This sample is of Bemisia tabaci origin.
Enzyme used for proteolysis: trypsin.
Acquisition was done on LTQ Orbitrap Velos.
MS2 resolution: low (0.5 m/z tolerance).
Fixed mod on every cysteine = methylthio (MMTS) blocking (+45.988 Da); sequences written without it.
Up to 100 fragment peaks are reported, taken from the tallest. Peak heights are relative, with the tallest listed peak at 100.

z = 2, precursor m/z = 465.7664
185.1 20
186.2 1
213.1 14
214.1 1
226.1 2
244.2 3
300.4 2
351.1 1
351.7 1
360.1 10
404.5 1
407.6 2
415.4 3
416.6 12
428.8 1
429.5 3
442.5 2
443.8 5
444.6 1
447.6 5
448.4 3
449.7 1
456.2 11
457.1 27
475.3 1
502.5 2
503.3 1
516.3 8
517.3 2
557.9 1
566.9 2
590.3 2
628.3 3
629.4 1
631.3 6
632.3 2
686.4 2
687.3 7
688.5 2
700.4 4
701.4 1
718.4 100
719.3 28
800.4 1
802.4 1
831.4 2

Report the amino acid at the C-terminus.
K, lysine.

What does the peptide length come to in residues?
Number of residues: 9.

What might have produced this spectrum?
VISDSGKPK
Match probability: 0.99
Other contenders: nothing close

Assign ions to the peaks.
185.1 (a2+), 213.1 (b2+), 226.1 (y2-H2O+), 244.2 (y2+), 360.1 (y7++), 415.4 (b4+), 416.6 (y8++), 457.1 (precursor-H2O++), 516.3 (y5+), 517.3 (y5+ iso1), 631.3 (y6+), 632.3 (y6+ iso1), 687.3 (b7+), 688.5 (b7+ iso1), 700.4 (y7-H2O+), 718.4 (y7+), 719.3 (y7+ iso1), 831.4 (y8+)

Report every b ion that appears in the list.
b2, b4 and b7.

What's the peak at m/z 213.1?
m/z 213.1 is identified as b2+, representing the first 2 residues (VI), charge 1+.